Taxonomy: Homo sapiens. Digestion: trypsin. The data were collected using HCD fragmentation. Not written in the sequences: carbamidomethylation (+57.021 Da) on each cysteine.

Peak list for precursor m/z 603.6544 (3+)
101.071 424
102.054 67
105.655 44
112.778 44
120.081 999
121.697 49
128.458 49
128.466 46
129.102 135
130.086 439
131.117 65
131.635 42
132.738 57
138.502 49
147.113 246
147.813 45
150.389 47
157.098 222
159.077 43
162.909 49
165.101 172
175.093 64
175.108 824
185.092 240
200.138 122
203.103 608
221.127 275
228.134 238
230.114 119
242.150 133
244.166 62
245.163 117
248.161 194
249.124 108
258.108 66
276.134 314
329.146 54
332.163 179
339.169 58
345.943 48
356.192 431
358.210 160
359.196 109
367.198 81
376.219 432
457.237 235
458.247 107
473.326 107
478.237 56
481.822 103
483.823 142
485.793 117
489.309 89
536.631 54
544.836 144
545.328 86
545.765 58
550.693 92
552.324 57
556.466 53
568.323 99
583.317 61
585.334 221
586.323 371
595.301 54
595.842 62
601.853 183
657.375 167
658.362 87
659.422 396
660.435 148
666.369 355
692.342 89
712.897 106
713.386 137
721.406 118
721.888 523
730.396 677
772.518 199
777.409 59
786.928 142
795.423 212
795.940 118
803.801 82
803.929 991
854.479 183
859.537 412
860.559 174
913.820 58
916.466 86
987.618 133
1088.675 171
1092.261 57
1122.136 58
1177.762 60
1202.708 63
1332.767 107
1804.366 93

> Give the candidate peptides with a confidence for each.
1. TTFQENTQSISVRGIK | 0.99

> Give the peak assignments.
mz,ion
101.071,imm. Q
102.054,imm. E
120.081,imm. F
129.102,y1-H2O
130.086,y1-NH3
147.113,y1
175.108,a2
185.092,b2-H2O
203.103,b2
221.127,internal TF-CO
230.114,internal TQ
249.124,internal TF
258.108,internal QE
276.134,internal FQ
332.163,b3-H2O
473.326,y4
478.237,b4
485.793,y9-NH3++
544.836,y10++
601.853,y11++
657.375,y12-H2O++
659.422,y6
666.369,y12++
721.888,y13-NH3++
730.396,y13++
772.518,y7
795.423,y14-NH3++
803.929,y14++
859.537,y8
1202.708,y11

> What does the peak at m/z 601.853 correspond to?
The peak at m/z 601.853 comes from y11++, that is, the last 11 residues (NTQSISVRGIK), charge 2+.

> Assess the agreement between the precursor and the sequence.
Error in ppm: -0.8 (calculated m/z 603.6549).

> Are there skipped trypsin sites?
Missed cleavage count: 1; located after R13.

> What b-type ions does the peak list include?
b2 and b4.